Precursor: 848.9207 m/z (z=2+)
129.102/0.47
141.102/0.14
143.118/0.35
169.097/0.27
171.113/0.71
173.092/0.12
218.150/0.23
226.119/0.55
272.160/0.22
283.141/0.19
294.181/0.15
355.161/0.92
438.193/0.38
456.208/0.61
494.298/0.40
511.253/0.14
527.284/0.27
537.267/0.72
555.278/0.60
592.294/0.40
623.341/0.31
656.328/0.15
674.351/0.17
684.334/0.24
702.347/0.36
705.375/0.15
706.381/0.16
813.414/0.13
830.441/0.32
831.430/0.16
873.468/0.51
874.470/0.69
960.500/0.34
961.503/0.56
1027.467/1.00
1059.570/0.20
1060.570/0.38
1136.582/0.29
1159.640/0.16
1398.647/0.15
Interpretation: GIKEEIPSMPNYYR [0.60] / anything else [0.40]
Observed mass: 1695.827 Da
Interpreted peaks:
129.102/0.47 none
141.102/0.14 none
143.118/0.35 a(2)
169.097/0.27 none
171.113/0.71 b(2)
173.092/0.12 none
218.150/0.23 none
226.119/0.55 none
272.160/0.22 none
283.141/0.19 none
294.181/0.15 none
355.161/0.92 none
438.193/0.38 none
456.208/0.61 none
494.298/0.40 none
511.253/0.14 none
527.284/0.27 none
537.267/0.72 none
555.278/0.60 none
592.294/0.40 none
623.341/0.31 none
656.328/0.15 none
674.351/0.17 none
684.334/0.24 none
702.347/0.36 none
705.375/0.15 none
706.381/0.16 none
813.414/0.13 none
830.441/0.32 none
831.430/0.16 none
873.468/0.51 none
874.470/0.69 none
960.500/0.34 none
961.503/0.56 none
1027.467/1.00 y(8)
1059.570/0.20 none
1060.570/0.38 none
1136.582/0.29 none
1159.640/0.16 none
1398.647/0.15 y(11)

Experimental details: Sampled organism(s): Maribacter sp. MAR_2009_72. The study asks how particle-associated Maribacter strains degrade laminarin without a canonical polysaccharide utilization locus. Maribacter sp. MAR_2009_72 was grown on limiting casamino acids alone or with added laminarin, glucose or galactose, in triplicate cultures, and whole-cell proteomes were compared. Conditions of this sample: strain: MAR_2009_72 (DSM 29384); material: cells; medium: HaHa_100V with 0.3 g/L casamino acids; treatment: galactose; dose: 2 g/L; time: harvest at OD600 0.25. Proteins were cut into peptides with trypsin. Instrument: Q Exactive HF (fragmentation by HCD).